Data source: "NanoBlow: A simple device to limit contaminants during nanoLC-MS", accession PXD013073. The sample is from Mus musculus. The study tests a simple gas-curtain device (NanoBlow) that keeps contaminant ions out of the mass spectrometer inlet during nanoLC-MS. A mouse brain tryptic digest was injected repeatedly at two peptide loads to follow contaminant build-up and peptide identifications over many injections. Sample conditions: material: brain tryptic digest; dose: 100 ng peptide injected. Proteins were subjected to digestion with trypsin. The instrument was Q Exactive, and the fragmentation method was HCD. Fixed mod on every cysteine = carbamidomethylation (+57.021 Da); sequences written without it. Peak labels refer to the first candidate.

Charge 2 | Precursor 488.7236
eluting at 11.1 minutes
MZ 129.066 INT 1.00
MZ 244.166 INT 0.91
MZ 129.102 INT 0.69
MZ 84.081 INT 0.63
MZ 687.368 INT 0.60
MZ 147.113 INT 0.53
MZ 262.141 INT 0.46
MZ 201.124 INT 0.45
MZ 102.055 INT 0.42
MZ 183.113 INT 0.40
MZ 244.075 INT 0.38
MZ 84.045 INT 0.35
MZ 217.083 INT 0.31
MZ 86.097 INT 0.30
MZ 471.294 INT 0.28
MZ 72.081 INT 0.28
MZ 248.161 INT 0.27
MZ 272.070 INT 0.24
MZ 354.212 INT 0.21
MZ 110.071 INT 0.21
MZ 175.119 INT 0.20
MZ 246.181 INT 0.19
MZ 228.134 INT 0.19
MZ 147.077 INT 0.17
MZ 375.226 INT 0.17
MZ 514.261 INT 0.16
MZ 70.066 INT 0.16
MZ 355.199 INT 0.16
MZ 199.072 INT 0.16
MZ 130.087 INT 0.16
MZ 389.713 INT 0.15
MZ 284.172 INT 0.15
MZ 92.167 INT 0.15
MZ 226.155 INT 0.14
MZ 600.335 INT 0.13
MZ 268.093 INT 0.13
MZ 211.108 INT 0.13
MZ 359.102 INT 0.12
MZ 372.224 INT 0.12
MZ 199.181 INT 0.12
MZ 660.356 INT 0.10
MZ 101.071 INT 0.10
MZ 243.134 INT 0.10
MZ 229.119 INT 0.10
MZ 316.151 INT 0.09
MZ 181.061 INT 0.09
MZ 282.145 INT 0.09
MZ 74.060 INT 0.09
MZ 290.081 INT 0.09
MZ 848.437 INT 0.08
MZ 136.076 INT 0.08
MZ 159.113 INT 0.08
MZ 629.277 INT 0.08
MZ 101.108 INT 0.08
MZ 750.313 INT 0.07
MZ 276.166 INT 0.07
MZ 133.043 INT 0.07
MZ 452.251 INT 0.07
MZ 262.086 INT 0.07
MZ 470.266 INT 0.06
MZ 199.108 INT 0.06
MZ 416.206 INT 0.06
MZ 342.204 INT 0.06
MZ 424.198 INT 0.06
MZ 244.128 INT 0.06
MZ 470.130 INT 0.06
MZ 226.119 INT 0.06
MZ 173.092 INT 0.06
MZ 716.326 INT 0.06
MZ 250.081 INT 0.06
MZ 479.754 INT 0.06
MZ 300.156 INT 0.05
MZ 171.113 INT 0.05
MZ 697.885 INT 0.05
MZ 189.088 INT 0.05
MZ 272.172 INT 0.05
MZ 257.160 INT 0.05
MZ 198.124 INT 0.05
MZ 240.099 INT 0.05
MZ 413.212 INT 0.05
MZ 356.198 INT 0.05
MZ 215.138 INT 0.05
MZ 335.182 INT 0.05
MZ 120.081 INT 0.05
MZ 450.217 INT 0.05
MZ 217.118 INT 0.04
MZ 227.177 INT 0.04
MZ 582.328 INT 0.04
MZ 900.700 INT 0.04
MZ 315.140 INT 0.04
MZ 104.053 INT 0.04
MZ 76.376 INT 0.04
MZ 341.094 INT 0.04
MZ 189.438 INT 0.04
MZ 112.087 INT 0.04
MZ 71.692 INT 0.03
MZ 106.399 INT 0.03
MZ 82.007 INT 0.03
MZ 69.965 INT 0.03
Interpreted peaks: P immonium at 70.066 | V immonium at 72.081 | E-H2O immonium at 84.045 | K-NH3 immonium at 84.081 | Q immonium at 101.071 | K immonium at 101.108 | a_1 at 102.055 | y_1-H2O at 129.102 | y_1-NH3 at 130.087 | C(cam) immonium at 133.043 | y_1 at 147.113 | y_2-H2O at 226.155 | y_2 at 244.166 | a_2 at 262.086 | b_2-H2O at 272.070 | b_2 at 290.081 | internal SEV at 316.151 | y_6-H2O++ at 335.182 | y_3-H2O at 354.212 | y_3-NH3 at 355.199 | b_3-H2O at 359.102 | y_3 at 372.224 | y_4 at 471.294 | y_5-H2O at 582.328 | y_5 at 600.335 | y_6 at 687.368
Interpretation: ECSEVQPK
Conf.: firm
Modifications: only the fixed ones
Molecular formula: C39H65N11O16S
Calculated mass: 975.4331 Da
Precursor error: -0.5 ppm
Matched intensity: 43%
Protein match: NADH dehydrogenase [ubiquinone] 1 alpha subcomplex subunit 2 (Ndufa2, Q9CQ75)
Location: 57-64
Measured neutral mass: 975.433 Da